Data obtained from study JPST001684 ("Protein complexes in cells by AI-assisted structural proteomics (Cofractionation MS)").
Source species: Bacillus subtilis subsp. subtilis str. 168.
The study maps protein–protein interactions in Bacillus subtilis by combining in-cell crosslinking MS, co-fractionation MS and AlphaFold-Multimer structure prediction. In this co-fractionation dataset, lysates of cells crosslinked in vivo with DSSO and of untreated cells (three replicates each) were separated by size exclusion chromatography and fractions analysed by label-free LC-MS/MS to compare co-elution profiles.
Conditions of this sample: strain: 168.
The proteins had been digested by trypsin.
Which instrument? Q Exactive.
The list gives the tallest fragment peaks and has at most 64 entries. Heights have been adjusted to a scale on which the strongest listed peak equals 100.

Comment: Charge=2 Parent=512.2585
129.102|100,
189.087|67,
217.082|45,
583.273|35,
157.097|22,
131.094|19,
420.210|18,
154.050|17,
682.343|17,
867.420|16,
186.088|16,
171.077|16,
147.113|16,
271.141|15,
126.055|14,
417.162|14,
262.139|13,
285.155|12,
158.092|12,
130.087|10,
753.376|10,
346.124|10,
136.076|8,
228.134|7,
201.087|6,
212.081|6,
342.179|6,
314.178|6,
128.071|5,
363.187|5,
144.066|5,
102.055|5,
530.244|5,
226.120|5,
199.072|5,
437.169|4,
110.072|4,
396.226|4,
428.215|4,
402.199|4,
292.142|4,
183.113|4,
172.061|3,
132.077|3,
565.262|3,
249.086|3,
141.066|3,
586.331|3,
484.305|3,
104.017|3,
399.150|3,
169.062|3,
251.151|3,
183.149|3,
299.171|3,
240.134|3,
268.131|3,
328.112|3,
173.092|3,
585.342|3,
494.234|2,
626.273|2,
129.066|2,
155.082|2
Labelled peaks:
| m/z | ion |
|---|---|
| 147.11 | y1 |
| 262.14 | y2 |
| 363.19 | y3 |
| 420.21 | y4 |
| 583.27 | y5 |
| 292.14 | y5++ |
| 682.34 | y6 |
| 753.38 | y7 |
| 867.42 | y8 |
| 157.10 | b2 |
| 271.14 | b3 |
| 342.18 | b4 |
| 130.09 | y1-NH3 |
| 402.20 | y4-H2O |
| 565.26 | y5-H2O |
| 129.10 | a2 |
| 158.09 | NA-CO internal |
| 186.09 | NA internal |
| 189.09 | TD-CO internal |
| 199.07 | TD-H2O internal |
| 217.08 | TD internal |
| 285.16 | VNA internal |
| 437.17 | YGTD internal |
| 136.08 | Imm-Y |
Candidates, best first:
1. GVNAVYGTDK (0.99)
Mods: none | Elemental formula: C44H70N12O16 | Precursor mass error: -0.8 ppm | Bond coverage: 8 of 9 | Protein's organism: Bacillus subtilis | Termini: one end was not made by the enzyme